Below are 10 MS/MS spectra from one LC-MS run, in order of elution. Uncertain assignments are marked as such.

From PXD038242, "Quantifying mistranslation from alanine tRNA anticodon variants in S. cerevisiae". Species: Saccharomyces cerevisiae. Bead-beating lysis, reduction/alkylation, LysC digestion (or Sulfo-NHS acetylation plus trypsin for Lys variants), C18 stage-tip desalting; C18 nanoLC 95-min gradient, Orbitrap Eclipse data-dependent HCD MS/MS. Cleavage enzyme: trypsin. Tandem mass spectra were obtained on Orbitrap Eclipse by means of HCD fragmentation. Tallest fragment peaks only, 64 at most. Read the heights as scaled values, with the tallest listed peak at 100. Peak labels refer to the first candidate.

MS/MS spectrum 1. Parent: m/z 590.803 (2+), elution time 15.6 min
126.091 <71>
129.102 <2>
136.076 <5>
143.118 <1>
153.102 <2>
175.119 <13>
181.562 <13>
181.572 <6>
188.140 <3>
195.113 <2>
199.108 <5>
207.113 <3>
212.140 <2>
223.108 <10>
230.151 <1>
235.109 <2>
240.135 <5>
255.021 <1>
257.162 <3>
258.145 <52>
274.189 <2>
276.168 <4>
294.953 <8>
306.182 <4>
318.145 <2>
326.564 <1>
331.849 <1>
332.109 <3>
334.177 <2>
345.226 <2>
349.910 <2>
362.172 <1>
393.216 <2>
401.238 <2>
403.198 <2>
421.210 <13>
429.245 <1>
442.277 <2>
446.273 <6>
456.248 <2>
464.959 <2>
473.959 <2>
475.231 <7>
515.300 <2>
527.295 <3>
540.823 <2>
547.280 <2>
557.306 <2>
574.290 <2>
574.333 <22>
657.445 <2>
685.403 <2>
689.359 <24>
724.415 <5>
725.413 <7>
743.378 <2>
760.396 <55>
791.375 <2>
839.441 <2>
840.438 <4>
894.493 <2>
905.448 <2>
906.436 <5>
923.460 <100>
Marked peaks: 175.119: y1; 276.168: y2; 446.273: y3; 574.333: y4; 689.359: y5; 760.396: y6; 923.460: y7; 258.145: b2; 421.210: b3; 429.245: y3-NH3; 557.306: y4-NH3; 906.436: y7-NH3; 240.135: b2-H2O; 403.198: b3-H2O; 230.151: a2; 393.216: a3; 207.113: internal YA-CO; 235.109: internal YA; 306.182: internal K(ac)Y-CO; 334.177: internal K(ac)Y; 126.091: immonium K(ac)-NH3; 136.076: immonium Y; 143.118: immonium K(ac)
Proposed peptide: SK(ac)YADQK(ac)TR (very likely, 90%)
Protein's organism: Saccharomyces cerevisiae

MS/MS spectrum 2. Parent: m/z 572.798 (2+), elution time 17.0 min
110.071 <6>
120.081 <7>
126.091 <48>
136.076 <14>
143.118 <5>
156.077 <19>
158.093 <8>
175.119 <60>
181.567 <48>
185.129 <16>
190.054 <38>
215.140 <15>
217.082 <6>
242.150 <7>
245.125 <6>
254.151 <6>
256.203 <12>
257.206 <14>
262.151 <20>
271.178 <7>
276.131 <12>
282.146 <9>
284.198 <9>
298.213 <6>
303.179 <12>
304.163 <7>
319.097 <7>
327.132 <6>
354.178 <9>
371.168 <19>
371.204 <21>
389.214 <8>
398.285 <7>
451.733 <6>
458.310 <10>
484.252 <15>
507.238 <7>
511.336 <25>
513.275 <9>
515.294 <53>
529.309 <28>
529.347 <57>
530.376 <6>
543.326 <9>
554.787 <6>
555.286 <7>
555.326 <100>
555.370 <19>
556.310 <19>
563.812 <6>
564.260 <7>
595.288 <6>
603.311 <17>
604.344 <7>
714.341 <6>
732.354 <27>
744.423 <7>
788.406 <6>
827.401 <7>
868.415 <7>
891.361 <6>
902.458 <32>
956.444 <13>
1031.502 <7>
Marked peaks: 175.119: y1; 304.163: y2; 603.311: y4; 732.354: y5; 902.458: y6; 451.733: y6++; 1031.502: y7; 158.093: y1-NH3; 714.341: y5-H2O; 215.140: a2; 126.091: immonium K(ac)-NH3; 143.118: immonium K(ac)
Proposed peptide: LEK(ac)EEK(ac)ER (very likely, 90%)
Protein's organism: Saccharomyces cerevisiae

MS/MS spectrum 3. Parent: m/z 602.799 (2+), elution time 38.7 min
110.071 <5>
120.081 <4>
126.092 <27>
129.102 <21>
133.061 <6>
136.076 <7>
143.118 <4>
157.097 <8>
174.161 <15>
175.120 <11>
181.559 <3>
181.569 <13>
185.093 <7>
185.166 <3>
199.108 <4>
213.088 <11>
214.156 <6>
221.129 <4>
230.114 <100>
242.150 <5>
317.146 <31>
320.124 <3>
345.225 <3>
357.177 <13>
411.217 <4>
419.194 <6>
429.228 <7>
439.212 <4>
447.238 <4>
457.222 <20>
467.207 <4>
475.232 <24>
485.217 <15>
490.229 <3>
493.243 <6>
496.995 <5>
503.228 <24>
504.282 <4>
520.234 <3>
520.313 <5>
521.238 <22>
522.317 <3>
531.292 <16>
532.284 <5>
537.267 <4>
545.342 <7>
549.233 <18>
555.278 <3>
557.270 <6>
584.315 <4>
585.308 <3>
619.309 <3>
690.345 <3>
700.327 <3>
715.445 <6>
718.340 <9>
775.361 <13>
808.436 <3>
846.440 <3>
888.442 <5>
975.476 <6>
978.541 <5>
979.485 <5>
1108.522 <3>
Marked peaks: 133.061: y1; 230.114: y2; 317.146: y3; 242.150: b2; 357.177: b3; 555.278: b5; 718.340: b6; 775.361: b7; 888.442: b8; 975.476: b9; 213.088: y2-NH3; 537.267: b5-H2O; 700.327: b6-H2O; 143.118: a1; 214.156: a2; 690.345: a6; 419.194: internal PTYG; 619.309: internal PTYGIS; 126.092: immonium K(ac)-NH3; 136.076: immonium Y
Proposed peptide: K(ac)ADPTYGISPN (near certain, 99%)
Protein's organism: Saccharomyces cerevisiae

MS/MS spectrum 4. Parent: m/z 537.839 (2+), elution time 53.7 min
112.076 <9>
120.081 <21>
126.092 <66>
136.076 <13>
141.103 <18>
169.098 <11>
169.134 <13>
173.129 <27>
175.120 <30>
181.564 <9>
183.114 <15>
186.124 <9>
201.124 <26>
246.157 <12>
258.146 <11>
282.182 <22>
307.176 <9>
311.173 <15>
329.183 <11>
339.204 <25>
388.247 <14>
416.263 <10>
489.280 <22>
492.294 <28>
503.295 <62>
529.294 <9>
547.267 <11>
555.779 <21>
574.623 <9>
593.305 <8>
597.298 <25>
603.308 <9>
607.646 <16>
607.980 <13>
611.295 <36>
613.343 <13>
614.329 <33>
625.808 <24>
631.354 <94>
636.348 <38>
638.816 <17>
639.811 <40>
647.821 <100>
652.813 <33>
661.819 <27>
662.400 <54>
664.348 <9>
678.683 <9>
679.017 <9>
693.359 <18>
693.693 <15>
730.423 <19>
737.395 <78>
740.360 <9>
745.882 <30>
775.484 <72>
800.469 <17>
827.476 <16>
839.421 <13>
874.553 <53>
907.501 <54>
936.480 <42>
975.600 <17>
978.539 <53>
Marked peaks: 175.120: y1; 492.294: y3; 662.400: y4; 775.484: y5; 388.247: y5++; 874.553: y6; 975.600: y7; 201.124: b2; 183.114: b2-H2O; 282.182: b3-H2O; 173.129: a2; 120.081: immonium F; 126.092: immonium K(ac)-NH3
Proposed peptide: VTVLK(ac)K(ac)FR (very likely, 90%)
Protein's organism: Saccharomyces cerevisiae

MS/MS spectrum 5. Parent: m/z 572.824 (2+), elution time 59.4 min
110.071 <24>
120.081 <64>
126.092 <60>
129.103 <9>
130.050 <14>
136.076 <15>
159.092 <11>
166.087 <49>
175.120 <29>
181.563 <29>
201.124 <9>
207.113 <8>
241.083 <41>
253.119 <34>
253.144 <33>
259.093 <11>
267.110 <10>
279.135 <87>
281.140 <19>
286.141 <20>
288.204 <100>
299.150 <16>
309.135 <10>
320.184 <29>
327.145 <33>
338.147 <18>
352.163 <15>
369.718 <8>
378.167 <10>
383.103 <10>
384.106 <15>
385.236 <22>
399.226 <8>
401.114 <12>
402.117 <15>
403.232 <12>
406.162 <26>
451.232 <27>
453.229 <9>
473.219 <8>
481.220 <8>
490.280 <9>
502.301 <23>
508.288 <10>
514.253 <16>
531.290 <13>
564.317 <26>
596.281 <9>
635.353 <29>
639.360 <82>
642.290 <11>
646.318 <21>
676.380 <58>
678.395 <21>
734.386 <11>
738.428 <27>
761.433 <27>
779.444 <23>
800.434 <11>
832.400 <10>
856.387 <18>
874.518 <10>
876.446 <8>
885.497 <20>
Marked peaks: 166.087: y1; 253.119: y2; 508.288: b5; 678.395: b6; 779.444: b7; 490.280: b9++; 761.433: b7-H2O; 874.518: b8-H2O; 110.071: immonium H; 120.081: immonium F; 126.092: immonium K(ac)-NH3
Proposed peptide: VAHSLK(ac)TLSF (near certain, 99%)
Protein's organism: Saccharomyces cerevisiae

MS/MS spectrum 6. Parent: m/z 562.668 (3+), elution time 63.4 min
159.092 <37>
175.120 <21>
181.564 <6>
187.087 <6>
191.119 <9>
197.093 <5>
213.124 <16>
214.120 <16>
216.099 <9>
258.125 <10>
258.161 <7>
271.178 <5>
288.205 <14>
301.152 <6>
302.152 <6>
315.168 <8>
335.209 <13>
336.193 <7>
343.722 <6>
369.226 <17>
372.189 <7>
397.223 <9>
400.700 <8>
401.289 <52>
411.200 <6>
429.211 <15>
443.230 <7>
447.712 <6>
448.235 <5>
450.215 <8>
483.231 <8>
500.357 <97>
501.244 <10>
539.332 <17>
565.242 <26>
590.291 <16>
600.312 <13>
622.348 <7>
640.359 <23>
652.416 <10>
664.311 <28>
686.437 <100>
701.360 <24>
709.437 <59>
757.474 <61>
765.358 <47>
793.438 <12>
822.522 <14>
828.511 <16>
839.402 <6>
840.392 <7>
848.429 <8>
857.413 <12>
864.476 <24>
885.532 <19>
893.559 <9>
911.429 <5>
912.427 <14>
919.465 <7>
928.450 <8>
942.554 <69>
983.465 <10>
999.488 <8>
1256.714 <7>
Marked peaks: 175.120: y1; 369.226: y3; 539.332: y4; 652.416: y5; 709.437: y6; 822.522: y7; 893.559: y8; 793.438: b6; 397.223: b6++; 864.476: b7
Proposed peptide: HPQLFK(ac)AIGIK(ac)PPR (likely, 70%) or another sequence or form (long shot, 30%)

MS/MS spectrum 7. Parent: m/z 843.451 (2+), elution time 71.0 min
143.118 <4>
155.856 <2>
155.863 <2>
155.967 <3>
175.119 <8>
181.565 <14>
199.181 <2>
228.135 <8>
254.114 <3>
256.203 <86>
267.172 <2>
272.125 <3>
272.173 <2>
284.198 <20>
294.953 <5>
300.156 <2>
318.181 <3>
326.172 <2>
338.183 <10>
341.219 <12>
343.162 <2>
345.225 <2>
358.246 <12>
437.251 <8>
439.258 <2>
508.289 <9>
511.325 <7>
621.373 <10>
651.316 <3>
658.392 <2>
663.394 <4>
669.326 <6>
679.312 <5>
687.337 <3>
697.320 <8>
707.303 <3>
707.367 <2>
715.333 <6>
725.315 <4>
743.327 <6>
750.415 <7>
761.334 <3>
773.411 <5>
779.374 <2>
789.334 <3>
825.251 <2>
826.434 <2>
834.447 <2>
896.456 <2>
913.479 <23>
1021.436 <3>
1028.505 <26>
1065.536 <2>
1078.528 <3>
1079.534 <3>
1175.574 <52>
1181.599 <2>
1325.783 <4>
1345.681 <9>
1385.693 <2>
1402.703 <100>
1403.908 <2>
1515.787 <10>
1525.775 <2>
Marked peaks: 175.119: y1; 338.183: y2; 437.251: y3; 508.289: y4; 621.373: y5; 750.415: y6; 913.479: y7; 1028.505: y8; 1175.574: y9; 1345.681: y10; 1402.703: y11; 1515.787: y12; 284.198: b2; 341.219: b3; 511.325: b4; 658.392: b5; 1065.536: b8; 896.456: y7-NH3; 267.172: b2-NH3; 143.118: a1; 256.203: a2; 834.447: p-H2O++; 228.135: internal GK(ac); 318.181: internal K(ac)F
Proposed peptide: K(ac)IGK(ac)FDYELAVYR (very likely, 90%)
Protein's organism: Saccharomyces cerevisiae

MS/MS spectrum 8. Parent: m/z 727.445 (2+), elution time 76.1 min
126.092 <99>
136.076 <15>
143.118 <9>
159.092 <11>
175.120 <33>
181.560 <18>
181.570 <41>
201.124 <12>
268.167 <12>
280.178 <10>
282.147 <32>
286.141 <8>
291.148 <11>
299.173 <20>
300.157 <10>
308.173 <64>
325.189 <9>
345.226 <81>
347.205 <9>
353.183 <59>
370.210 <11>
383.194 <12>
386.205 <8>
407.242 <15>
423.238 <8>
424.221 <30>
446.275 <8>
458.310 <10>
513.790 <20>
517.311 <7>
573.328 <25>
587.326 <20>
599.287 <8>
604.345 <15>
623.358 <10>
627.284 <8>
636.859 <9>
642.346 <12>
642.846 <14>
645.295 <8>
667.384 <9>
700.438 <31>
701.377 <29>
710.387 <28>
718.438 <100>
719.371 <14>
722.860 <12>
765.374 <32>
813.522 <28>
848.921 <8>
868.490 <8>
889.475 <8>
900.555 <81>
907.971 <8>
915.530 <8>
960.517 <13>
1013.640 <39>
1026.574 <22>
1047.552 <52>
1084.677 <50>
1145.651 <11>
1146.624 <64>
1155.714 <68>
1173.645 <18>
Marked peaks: 175.120: y1; 458.310: y3; 700.438: y5; 813.522: y6; 900.555: y7; 1013.640: y8; 1084.677: y9; 1155.714: y10; 299.173: b2; 370.210: b3; 282.147: b2-NH3; 353.183: b3-NH3; 423.238: b4-H2O; 424.221: b4-NH3; 623.358: b6-H2O; 718.438: p-H2O++; 126.092: immonium K(ac)-NH3; 143.118: immonium K(ac)
Proposed peptide: QK(ac)AALSIIEK(ac)IR (very likely, 90%)
Protein's organism: Saccharomyces cerevisiae

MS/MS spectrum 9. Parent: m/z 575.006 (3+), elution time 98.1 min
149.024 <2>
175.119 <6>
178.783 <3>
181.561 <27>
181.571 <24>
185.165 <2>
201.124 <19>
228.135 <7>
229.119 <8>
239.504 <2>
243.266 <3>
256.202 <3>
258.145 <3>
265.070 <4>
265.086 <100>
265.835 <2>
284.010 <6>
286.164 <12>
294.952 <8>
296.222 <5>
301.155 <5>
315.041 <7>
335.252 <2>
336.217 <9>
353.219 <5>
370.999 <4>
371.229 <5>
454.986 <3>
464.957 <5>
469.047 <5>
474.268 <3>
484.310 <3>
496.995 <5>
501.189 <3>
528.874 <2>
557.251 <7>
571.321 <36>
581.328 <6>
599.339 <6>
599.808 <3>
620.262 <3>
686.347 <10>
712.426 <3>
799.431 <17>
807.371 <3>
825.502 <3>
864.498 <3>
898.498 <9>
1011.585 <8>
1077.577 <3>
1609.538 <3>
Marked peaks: 175.119: y1; 474.268: y3; 571.321: y4; 286.164: y4++; 686.347: y5; 799.431: y6; 898.498: y7; 1011.585: y8; 229.119: b2; 599.339: b5; 712.426: b6; 825.502: b7; 581.328: b5-H2O; 201.124: a2; 353.219: internal ISK(ac)-H2O; 371.229: internal ISK(ac); 484.310: internal LISK(ac)
Proposed peptide: DLISK(ac)ILVIDPEK(ac)R (very likely, 90%)
Protein's organism: Saccharomyces cerevisiae

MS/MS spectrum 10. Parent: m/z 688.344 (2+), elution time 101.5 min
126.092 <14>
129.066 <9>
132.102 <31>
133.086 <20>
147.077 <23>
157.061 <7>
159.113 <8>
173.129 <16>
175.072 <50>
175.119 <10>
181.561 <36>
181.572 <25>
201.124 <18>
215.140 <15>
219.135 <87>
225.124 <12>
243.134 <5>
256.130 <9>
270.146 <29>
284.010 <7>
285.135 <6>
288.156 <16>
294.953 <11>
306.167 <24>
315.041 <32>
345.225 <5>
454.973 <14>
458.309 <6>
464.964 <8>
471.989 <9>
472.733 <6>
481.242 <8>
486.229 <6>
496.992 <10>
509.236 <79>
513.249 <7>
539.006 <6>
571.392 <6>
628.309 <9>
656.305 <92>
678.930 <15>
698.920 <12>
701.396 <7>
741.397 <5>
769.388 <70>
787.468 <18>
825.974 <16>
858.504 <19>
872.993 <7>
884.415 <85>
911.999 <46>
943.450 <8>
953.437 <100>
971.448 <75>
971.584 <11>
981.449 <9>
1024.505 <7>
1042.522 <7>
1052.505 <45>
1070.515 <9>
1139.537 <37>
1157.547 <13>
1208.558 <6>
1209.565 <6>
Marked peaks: 132.102: y1; 219.135: y2; 306.167: y3; 243.134: b2; 509.236: b4; 656.305: b5; 769.388: b6; 884.415: b7; 971.448: b8; 486.229: b8++; 1070.515: b9; 1157.547: b10; 201.124: y2-H2O; 288.156: y3-H2O; 225.124: b2-H2O; 953.437: b8-H2O; 1052.505: b9-H2O; 1139.537: b10-H2O; 215.140: a2; 481.242: a4; 628.309: a5; 741.397: a6; 943.450: a8; 1042.522: a9; 147.077: internal SS-CO; 157.061: internal SS-H2O; 175.072: internal SS; 285.135: internal HF; 513.249: internal HFID
Proposed peptide: (ac)-SLEHFIDSVSSL (very likely, 85%) or another sequence or form (long shot, 15%)
Protein's organism: Saccharomyces cerevisiae